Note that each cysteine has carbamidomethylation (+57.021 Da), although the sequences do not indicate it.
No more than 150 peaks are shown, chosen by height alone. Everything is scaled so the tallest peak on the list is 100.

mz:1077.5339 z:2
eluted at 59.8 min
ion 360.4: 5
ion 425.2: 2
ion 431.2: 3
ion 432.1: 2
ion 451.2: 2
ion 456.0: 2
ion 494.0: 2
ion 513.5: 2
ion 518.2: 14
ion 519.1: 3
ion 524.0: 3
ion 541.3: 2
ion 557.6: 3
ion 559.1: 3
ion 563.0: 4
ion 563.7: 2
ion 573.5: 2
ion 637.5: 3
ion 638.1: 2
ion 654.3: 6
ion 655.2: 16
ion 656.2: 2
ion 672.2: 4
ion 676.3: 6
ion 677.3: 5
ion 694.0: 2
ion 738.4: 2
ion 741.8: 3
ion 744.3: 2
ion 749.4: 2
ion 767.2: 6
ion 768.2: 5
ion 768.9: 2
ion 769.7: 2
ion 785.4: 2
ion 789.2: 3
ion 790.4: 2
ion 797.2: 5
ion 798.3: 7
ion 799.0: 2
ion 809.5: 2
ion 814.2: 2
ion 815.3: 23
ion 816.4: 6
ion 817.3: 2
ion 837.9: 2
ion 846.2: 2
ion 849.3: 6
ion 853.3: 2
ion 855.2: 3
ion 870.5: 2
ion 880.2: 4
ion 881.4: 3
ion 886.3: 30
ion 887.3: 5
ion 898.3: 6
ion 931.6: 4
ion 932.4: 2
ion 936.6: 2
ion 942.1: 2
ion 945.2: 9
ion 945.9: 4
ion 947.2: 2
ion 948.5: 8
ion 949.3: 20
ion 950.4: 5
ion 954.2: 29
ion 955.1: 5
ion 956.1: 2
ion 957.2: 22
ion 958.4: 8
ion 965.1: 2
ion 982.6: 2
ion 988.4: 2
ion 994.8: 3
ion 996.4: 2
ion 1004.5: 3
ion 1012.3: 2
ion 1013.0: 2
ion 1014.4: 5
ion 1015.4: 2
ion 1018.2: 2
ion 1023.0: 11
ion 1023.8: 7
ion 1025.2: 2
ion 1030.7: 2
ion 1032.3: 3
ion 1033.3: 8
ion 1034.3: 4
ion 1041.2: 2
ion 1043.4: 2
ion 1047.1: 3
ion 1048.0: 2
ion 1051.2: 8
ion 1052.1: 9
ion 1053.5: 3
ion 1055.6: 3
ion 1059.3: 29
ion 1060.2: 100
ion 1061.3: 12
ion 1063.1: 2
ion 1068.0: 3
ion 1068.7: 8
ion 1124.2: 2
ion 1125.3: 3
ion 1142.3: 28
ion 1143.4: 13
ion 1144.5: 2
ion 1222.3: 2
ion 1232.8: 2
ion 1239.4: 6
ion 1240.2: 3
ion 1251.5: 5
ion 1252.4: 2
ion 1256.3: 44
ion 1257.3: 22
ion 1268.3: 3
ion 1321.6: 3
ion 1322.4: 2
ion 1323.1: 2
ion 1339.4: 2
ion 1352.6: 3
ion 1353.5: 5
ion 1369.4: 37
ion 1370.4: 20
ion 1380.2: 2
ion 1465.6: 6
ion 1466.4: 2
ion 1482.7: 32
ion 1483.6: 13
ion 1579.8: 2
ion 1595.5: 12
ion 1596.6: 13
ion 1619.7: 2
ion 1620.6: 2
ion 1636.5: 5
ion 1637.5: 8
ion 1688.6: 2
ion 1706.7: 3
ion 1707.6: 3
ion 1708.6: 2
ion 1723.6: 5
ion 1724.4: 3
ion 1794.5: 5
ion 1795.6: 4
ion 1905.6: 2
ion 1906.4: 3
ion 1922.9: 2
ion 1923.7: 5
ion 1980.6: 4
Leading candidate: CSPTLLLLNGQAACHSAQGR
Estimated confidence: 99%
PTMs: only the fixed ones; Monoisotopic mass: 2153.0470 Da; Precursor error: +2.9 ppm; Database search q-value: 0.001; From protein: Coatomer subunit epsilon (Cope, O89079); Protein's organism: Mus musculus; Precursor neutral mass: 2153.053 Da
Fragment assignments:
431.2  y4
518.2  y5
519.1  y5 isotope
559.1  b5
654.3  b6-H2O
655.2  y6
656.2  y6 isotope
672.2  b6
767.2  b7-H2O
785.4  b7
797.2  y7-H2O
815.3  y7
816.4  y7 isotope
880.2  b8-H2O
886.3  y8
887.3  y8 isotope
898.3  b8
954.2  y18^2
957.2  y9
958.4  y9 isotope
1068.7  p-H2O^2
1125.3  y11-NH3
1142.3  y11
1143.4  y11 isotope
1239.4  y12-NH3
1240.2  y12-NH3 isotope
1251.5  b12-NH3
1252.4  b12-NH3 isotope
1256.3  y12
1257.3  y12 isotope
1321.6  b13-H2O
1352.6  y13-NH3
1369.4  y13
1370.4  y13 isotope
1465.6  y14-NH3
1466.4  y14-NH3 isotope
1482.7  y14
1483.6  y14 isotope
1595.5  y15
1596.6  y15 isotope
1619.7  b15-NH3
1620.6  b15-NH3 isotope
1706.7  b16-NH3
1707.6  b16-NH3 isotope
1723.6  b16
1724.4  b16 isotope
1922.9  b18

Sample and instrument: Sample organism: Mus musculus. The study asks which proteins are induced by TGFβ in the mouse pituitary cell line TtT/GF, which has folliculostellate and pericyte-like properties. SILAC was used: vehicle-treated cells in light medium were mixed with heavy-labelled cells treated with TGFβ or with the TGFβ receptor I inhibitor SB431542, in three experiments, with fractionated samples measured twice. Sample details: strain: TtT/GF; material: cultured cells; silac mix: vehicle (light) and SB431542 TGFβ receptor I inhibitor (heavy); fraction: fraction 21. Peptides were generated by digestion with trypsin. Instrument for these spectra: LTQ Orbitrap. Fragment tolerance: 0.5 m/z.